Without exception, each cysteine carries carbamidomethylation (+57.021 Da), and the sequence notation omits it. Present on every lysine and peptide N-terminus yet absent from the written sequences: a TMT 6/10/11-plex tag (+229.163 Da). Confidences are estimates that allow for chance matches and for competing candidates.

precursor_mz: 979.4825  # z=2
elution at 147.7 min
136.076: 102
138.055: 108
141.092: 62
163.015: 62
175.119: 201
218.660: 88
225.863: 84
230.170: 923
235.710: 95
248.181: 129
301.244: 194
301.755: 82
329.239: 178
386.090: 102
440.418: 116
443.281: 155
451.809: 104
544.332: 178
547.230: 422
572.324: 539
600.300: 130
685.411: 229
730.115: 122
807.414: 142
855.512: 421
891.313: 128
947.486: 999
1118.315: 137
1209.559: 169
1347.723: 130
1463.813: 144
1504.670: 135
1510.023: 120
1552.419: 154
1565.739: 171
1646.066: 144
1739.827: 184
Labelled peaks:
y(1): 175.119
b(1): 329.239
b(2): 443.281
b(3): 572.324
b(4): 685.411
b(6): 855.512
y(4)-CH4SO: 547.230
y(10)-CH4SO: 1209.559
a(1): 301.244
a(3): 544.332
precursor-CH4SO++: 947.486
Imm-Y: 136.076
whole tag: 230.170
Best hit: VNEIGIYLTDCM(+15.99)ER
Match confidence: 0.99
PTMs: oxidation on M12
Intensity explained: 62%
Organism: Homo sapiens

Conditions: Species sampled: Homo sapiens. Experimental condition: material: lung tissue; clinical group: never-smoker lung adenocarcinoma without EGFR or ALK alteration; extract: tryptic peptides, high-pH reversed-phase fraction, global proteome; fraction: 12. The protein sample was treated with trypsin for digestion. Acquisition: HCD on Q Exactive.